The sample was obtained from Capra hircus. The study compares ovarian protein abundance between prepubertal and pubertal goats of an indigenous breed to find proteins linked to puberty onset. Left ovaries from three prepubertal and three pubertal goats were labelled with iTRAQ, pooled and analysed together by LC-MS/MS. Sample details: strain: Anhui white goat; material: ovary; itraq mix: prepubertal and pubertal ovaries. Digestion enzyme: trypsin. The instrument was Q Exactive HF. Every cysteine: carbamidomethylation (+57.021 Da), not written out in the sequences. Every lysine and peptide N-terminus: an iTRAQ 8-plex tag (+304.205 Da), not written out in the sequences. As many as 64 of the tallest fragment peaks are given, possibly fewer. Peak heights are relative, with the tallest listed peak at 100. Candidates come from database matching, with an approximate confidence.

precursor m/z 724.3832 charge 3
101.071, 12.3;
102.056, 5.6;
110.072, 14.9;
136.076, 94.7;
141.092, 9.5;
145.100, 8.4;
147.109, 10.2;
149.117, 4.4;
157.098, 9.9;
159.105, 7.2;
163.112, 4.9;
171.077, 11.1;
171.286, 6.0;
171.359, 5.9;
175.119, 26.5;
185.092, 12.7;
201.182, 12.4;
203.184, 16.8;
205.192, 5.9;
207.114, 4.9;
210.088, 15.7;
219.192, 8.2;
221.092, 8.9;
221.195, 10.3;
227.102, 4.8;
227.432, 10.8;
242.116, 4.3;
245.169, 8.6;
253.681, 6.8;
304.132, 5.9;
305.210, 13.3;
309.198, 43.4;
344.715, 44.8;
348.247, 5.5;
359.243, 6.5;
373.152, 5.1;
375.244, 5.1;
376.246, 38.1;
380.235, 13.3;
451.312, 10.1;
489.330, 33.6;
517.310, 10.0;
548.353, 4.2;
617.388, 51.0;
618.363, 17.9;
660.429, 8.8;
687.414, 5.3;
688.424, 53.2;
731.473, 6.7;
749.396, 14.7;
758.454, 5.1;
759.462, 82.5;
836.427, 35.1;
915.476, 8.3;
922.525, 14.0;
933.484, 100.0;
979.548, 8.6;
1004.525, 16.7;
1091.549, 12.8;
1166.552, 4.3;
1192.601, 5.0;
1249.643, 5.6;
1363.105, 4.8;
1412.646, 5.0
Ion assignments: 175.119 y1 +R, 359.243 y3 +AL, 517.310 y5 +SA, 618.363 y6 +T, 749.396 y7 +M, 836.427 y8 +S, 933.484 y9 +P, 1004.525 y10 +A, 1091.549 y11 +S, 1192.601 y12 +T, 1249.643 y13 +G, 376.246 b1 +A, 489.330 b2 +L, 617.388 b3 +Q, 688.424 b4 +A, 759.462 b5 +A, 922.525 b6 +Y, 979.548 b7 +G, 915.476 y9-H2O, 660.429 a4, 731.473 a5, 157.098 internal PS-CO, 185.092 internal PS, 221.092 internal YG, 101.071 imm Q, 136.076 imm Y, 305.210 tag ion
Proposed peptides:
#1 ALQAAYGTSAPSMTSAALR (near certain, 99%)
PTMs: only the fixed ones
Molecular formula: C86[13C]7H155N26[15N]O30S
Calculated monoisotopic mass: 2170.1359 Da
Precursor mass error: -3.7 ppm
Explained intensity: 66%
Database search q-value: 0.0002
Measured neutral mass: 2170.128 Da